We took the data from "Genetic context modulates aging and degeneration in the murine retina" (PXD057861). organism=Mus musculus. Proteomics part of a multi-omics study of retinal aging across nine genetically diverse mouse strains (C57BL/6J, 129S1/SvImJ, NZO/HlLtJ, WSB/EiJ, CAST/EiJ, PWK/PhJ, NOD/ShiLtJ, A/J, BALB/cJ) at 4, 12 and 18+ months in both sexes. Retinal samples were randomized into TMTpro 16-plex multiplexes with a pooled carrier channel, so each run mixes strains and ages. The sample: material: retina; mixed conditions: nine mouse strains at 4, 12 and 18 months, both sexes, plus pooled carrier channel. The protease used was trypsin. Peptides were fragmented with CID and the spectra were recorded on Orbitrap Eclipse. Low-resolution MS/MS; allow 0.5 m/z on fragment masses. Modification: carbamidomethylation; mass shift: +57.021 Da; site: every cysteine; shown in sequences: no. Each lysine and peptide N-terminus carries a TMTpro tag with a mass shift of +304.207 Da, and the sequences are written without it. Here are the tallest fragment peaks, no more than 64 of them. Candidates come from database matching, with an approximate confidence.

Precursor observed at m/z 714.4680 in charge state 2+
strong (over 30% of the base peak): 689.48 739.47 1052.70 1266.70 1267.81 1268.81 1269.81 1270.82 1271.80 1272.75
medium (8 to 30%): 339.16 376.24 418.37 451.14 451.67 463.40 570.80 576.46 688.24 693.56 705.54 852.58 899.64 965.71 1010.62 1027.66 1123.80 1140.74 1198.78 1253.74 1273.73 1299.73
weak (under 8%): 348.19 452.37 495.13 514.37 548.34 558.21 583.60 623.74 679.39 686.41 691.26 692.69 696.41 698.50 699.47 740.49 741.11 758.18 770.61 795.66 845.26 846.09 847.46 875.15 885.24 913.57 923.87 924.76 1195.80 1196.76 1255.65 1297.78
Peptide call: ASLLPLQLLR
Confidence in the match: 99%
Modified residues: only the fixed ones; Calculated mass: 1426.9196 Da; Intensity explained: 39%; Backbone bonds with an ion: 8 of 9; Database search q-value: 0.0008; Source protein: Ankyrin repeat domain-containing protein 33B (Ankrd33b, Q3U0L2); Precursor neutral mass: 1426.921 Da; Residues whose order the peaks leave open: P5-L6
Ion assignments:
348.19: a1+
376.24: b1+
463.40: b2+
548.34: a3+
576.46: b3+
689.48: b4+
705.54: prec-H2O++
739.47: y6+
740.49: y6+ isotope
852.58: y7+
899.64: b6+
965.71: y8+
1010.62: b7-NH3+
1027.66: b7+
1052.70: y9+
1123.80: b8-NH3+
1140.74: b8+
1253.74: b9+